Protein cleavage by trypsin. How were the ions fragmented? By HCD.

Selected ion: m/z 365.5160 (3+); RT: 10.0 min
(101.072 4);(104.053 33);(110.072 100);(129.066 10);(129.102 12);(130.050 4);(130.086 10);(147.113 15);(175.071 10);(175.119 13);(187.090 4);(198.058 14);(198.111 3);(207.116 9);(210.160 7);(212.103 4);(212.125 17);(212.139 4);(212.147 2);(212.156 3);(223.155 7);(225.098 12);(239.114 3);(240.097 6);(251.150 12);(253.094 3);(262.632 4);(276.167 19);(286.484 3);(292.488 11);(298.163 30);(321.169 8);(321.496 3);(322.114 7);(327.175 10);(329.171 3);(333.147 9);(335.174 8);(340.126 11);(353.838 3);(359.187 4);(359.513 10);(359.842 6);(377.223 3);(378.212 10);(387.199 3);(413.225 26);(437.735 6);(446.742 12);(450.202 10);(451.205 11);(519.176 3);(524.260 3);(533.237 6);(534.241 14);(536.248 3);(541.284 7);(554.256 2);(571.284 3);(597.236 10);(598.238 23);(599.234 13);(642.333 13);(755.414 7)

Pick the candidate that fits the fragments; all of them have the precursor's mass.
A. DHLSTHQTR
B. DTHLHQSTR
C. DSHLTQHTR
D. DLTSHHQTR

Candidate C. Number of matched b and y ions: 6 for A, 2 for B, 11 for C and 4 for D.

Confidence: firm
Fragment assignments: {"imm(Q)": 101.072, "imm(H)": 110.072, "a2": 175.071, "y1": 175.119, "y3-H2O++": 198.111, "y3++": 207.116, "int. HL-CO": 223.155, "int. SH": 225.098, "int. HT": 239.114, "int. HL": 251.150, "y4-NH3++": 262.632, "y2": 276.167, "y7+++": 298.163, "b3-H2O": 322.114, "y8+++": 327.175, "b6-NH3++": 333.147, "b3": 340.126, "prec-H2O+++": 359.513, "prec-NH3+++": 359.842, "y6++": 378.212, "y3": 413.225, "y7-H2O++": 437.735, "y7++": 446.742, "y4-NH3": 524.260, "b5-H2O": 536.248, "y4": 541.284, "b5": 554.256, "y5": 642.333, "y6": 755.414}